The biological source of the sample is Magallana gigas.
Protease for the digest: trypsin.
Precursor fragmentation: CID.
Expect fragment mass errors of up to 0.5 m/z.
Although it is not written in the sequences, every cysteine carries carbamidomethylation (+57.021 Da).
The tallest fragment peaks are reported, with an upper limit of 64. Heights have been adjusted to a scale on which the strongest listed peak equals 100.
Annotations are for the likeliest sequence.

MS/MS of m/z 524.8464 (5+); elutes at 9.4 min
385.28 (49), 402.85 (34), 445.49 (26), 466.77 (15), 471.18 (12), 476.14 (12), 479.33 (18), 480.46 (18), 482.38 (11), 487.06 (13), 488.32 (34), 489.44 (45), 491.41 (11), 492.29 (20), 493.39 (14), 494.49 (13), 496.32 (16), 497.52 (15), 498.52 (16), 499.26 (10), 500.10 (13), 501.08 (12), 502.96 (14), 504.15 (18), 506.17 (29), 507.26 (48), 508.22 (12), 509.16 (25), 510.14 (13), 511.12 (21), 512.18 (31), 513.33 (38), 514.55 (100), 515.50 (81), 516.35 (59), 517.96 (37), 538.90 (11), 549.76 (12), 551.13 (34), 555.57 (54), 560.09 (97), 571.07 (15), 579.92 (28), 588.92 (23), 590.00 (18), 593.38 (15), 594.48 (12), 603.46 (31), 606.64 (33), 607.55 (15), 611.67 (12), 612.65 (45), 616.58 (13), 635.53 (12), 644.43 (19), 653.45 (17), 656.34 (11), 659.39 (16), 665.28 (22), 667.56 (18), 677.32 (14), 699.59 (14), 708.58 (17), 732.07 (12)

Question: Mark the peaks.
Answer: y4 514.55; y11(2+) 644.43; y12(2+) +Q 708.58; b8(2+) 489.44; b10(2+) +VE 603.46; b11(2+) +Q 667.56; b12(2+) +E 732.07; b14(3+) +NS 555.57; y3 or b3 385.28

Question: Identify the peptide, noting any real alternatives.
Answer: IRDDKPDHVEQENSNSNQEHTK, 99%

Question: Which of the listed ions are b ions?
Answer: b8, b10, b11, b12 and b14.

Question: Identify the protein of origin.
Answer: Fibrinogen C-terminal domain-containing protein (A0A8W8NZ97), residues 73 to 94.

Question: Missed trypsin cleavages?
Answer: Total missed: 1 (after R2).